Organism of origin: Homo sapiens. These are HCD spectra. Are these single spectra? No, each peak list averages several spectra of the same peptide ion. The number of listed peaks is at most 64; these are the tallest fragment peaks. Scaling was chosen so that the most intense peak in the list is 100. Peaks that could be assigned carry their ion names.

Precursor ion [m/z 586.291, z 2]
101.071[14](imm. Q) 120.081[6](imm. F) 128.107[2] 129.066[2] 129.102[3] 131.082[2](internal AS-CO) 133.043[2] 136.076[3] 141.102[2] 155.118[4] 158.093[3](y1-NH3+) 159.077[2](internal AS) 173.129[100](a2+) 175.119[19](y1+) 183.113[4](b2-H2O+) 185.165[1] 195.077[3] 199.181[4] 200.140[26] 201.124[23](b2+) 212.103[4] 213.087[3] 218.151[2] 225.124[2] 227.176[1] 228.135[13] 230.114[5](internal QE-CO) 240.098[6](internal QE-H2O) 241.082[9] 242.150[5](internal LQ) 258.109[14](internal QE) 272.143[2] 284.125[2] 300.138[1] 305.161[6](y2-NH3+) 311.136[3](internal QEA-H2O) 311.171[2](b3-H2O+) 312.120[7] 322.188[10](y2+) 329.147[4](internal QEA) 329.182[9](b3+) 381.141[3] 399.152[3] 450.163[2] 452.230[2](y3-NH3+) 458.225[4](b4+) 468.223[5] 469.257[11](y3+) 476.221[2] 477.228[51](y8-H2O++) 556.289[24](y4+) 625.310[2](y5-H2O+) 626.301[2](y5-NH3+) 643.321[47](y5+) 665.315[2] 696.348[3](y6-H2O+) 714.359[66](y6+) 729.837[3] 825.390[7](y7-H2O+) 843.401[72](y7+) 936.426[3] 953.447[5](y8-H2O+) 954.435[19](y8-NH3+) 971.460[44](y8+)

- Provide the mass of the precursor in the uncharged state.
  1170.567 Da, where the mass equals 2 times (m/z − 1.00728).

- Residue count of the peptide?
  10 residues.

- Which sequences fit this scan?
  SLQEASSFFR
Match probability: 99%

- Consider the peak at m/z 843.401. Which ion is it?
  mz=843.401; ion=y7+; description=the last 7 residues (EASSFFR), charge 1+